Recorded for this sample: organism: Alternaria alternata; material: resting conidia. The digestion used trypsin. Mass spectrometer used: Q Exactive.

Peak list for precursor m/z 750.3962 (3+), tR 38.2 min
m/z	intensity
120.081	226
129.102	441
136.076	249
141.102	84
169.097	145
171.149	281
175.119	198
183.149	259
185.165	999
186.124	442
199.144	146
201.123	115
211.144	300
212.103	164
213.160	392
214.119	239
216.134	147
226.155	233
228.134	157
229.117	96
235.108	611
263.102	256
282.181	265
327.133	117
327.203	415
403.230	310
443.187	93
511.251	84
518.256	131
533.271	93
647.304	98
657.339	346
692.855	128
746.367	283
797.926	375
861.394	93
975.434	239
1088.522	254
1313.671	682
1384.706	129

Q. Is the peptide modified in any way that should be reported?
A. No, none to report.

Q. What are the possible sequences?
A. VINVNDPLAPKLNDVEDVER (confidence 99%)

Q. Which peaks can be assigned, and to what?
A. 185.17 [a2] | 1313.67 [y11] | 186.12 [internal NV-CO] | 327.20 [b3] | 213.16 [b2] | 797.93 [y14^2] | 657.34 [y11^2] | 403.23 [y3] | 211.14 [internal PL] | 746.37 [y6] | 282.18 [internal PLA] | 183.15 [internal PL-CO] | 1088.52 [y9] | 214.12 [internal NV] | 975.43 [y8] | 226.16 [internal PK] | 175.12 [y1] | 228.13 [internal IN] | 169.10 [internal AP] | 518.26 [y4] | 1384.71 [y12] | 692.86 [y12^2] | 201.12 [internal VE-CO] | 647.30 [y5] | 229.12 [internal VE] | 443.19 [internal NVND] | 861.39 [y7] | 141.10 [internal AP-CO]

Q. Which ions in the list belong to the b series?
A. b2 and b3.

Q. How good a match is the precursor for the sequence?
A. Referenced to the computed m/z of 750.3973, the error is -1.4 ppm.